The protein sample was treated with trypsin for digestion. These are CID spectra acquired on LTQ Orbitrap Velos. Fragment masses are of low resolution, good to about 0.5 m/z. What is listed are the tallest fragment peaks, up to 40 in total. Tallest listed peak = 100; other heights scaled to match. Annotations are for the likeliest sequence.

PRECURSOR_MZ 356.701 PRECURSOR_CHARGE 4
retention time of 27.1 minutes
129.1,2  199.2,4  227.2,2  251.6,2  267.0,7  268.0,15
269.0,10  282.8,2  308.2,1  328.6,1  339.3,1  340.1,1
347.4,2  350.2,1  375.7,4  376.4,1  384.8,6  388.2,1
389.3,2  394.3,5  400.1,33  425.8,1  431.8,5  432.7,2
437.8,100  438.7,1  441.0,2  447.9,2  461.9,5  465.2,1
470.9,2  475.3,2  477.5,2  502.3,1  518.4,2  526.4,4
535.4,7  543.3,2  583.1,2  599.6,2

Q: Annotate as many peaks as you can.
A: 389.3 y3 | 535.4 y9^2 | 400.1 y10^3 | 437.8 y11^3 | 375.7 y6-H2O^2 | 526.4 y9-H2O^2 | 199.2 a2

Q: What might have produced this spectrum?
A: LLKEGDEHLIEK 0.99

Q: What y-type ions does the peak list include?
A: y3, y9, y10 and y11.

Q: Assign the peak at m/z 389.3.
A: Peak at m/z 389.3, assigned y3: the last 3 residues (IEK), charge 1+.